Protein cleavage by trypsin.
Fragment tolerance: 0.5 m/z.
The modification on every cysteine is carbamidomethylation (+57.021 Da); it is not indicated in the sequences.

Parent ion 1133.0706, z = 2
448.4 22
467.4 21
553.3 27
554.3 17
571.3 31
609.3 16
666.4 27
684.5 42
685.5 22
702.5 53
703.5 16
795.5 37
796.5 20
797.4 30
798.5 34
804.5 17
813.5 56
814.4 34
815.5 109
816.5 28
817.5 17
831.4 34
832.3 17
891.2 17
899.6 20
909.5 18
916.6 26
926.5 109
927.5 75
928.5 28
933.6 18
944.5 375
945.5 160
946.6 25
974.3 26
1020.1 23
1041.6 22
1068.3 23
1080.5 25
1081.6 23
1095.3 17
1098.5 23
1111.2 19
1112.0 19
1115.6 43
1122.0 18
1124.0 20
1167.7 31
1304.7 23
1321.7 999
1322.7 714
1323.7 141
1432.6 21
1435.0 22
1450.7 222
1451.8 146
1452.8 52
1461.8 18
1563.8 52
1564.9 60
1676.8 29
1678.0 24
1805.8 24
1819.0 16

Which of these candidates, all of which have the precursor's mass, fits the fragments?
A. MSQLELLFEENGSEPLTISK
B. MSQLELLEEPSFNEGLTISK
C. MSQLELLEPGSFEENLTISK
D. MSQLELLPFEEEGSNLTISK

C: MSQLELLEPGSFEENLTISK.

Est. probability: 99%
Explained peaks:
448.4	y4
571.3	b5-H2O
684.5	b6-H2O
702.5	b6
703.5	b6 isotope
797.4	b7-H2O
798.5	b7-NH3
804.5	y7
815.5	b7
816.5	b7 isotope
926.5	b8-H2O
933.6	y8
944.5	b8
945.5	b8 isotope
1041.6	b9
1098.5	b10
1124.0	parent-H2O++
1321.7	y12
1322.7	y12 isotope
1450.7	y13
1451.8	y13 isotope
1461.8	b13
1563.8	y14
1564.9	y14 isotope
1805.8	y16